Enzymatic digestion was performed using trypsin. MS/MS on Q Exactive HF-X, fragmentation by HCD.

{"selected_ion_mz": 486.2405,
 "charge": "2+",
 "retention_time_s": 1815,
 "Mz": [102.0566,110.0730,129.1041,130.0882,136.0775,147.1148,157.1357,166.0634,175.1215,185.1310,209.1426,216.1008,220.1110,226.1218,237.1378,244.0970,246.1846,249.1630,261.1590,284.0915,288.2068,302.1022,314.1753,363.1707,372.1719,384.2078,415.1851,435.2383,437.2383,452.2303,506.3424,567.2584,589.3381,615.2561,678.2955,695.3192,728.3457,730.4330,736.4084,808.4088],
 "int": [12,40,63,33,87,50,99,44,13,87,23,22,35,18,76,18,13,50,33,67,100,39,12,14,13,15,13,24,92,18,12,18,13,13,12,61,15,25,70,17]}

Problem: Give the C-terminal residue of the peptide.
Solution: Arginine, written R.

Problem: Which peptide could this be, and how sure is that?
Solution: YLQDNYR (0.99)

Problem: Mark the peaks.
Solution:
- y1+, 175.12
- y3+, 452.23
- y4+, 567.26
- y5+, 695.32
- y6+, 808.41
- y5-NH3+, 678.30
- a2+, 249.16
- imm Y, 136.08

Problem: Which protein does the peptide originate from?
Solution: AAA family ATPase (KII88_07360, A0AB35G0P0, Leuconostoc gelidum), residues 23 to 29 (other genes whose proteins hold it: 1).

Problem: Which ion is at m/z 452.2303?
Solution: mz=452.2303; ion=y3+; description=the last 3 residues (NYR), charge 1+